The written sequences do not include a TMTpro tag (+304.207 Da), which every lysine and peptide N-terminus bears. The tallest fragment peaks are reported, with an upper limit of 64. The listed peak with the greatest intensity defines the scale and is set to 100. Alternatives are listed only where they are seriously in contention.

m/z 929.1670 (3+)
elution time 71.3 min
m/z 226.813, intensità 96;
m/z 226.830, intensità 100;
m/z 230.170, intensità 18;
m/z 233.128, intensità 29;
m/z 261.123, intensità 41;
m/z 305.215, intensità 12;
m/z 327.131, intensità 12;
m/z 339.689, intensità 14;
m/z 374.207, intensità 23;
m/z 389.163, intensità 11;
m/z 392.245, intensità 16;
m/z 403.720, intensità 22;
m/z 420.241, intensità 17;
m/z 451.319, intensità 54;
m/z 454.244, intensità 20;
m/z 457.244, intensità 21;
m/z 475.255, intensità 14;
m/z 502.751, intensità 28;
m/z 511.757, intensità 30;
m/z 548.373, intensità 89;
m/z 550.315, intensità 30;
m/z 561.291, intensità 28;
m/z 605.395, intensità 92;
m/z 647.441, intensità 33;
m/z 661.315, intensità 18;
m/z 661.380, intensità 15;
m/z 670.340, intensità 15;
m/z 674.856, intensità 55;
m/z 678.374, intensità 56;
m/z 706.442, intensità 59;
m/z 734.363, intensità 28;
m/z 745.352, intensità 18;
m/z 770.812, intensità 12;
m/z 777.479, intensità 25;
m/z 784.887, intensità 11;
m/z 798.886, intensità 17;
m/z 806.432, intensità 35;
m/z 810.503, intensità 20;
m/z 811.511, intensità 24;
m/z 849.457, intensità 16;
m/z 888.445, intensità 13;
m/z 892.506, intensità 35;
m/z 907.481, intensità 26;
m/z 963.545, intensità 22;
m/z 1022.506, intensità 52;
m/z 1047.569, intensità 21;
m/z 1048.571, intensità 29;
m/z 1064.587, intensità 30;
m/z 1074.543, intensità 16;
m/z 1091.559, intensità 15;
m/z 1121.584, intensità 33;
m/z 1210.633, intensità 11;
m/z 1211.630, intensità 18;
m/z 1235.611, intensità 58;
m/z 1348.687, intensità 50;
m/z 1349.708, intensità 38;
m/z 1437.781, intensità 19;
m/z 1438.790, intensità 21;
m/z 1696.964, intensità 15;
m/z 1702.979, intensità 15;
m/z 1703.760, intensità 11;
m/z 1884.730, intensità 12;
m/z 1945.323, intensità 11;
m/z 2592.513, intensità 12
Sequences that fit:
* SSAQQTDVNLPYITADATGPK - 0.99
Monoisotopic mass: 2784.4791 Da | Intensity explained: 49%
Fragment matches:
451.319 → y1
548.373 → y2
605.395 → y3
706.442 → y4
777.479 → y5
892.506 → y6
963.545 → y7
1064.587 → y8
1437.781 → y11
392.245 → b1
550.315 → b3
678.374 → b4
806.432 → b5
907.481 → b6
1022.506 → b7
1121.584 → b8
1235.611 → b9
1047.569 → y8-NH3
233.128 → internal-PY-CO
261.123 → internal-PY
374.207 → internal-LPY
475.255 → internal-PYIT
661.315 → internal-PYITAD
305.215 → whole tag
1438.790 → y11 13C

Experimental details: Proteolysis: trypsin. MS used: Orbitrap Fusion Lumos.